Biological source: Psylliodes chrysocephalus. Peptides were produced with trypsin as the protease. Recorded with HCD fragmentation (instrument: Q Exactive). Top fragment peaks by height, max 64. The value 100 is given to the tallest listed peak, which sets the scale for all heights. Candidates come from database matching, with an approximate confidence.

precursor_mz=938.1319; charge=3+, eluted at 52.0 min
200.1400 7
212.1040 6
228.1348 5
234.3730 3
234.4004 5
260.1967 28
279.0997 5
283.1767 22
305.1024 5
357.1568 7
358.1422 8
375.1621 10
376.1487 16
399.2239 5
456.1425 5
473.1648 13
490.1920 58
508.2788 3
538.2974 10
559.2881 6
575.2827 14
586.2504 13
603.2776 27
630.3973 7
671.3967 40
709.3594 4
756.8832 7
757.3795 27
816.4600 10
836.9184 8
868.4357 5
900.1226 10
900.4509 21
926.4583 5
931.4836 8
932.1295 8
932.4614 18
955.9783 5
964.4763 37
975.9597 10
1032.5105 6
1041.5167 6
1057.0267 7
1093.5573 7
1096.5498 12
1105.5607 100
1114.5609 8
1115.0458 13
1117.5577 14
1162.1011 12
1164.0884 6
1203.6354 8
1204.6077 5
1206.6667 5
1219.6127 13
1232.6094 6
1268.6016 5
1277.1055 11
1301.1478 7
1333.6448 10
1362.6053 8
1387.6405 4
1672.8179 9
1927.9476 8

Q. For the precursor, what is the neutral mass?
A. With 1.00728 as the proton mass, (m/z − 1.00728) × 3 = 2811.374 Da.

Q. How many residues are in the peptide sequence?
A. It contains 25 residues.

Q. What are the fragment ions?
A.
260.1967 y2 +LK
630.3973 y5 +RVD
816.4600 y7 +AD
931.4836 y8 +D
1117.5577 y9 +W
559.2881 y9^2
1232.6094 y10 +D
1333.6448 y11 +T
1672.8179 y14 +PEI
836.9184 y14^2
1927.9476 y17 +PGT
964.4763 y17^2
1057.0267 y19^2 +GK
1105.5607 y20^2 +P
1162.1011 y21^2 +I
1219.6127 y22^2 +D
1301.1478 y23^2 +Y
900.1226 y24^3 +P
212.1040 b2 +NP
375.1621 b3 +Y
490.1920 b4 +D
603.2776 b5 +I
1277.1055 b23^2
955.9783 y17-NH3^2
1096.5498 y20-H2O^2
357.1568 b3-H2O
358.1422 b3-NH3
473.1648 b4-NH3
586.2504 b5-NH3
868.4357 b8-NH3
1268.6016 b23-NH3^2
575.2827 a5
932.1295 precursor-H2O^3
932.4614 precursor-NH3^3
279.0997 int(YD)
283.1767 int(PGK)
376.1487 int(PYD)
538.2974 int(PGKPGT)
900.4509 y24^3+i

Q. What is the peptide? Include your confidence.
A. NPYDIPGKPGTPEITDWDADRVDLK
Match confidence: almost certain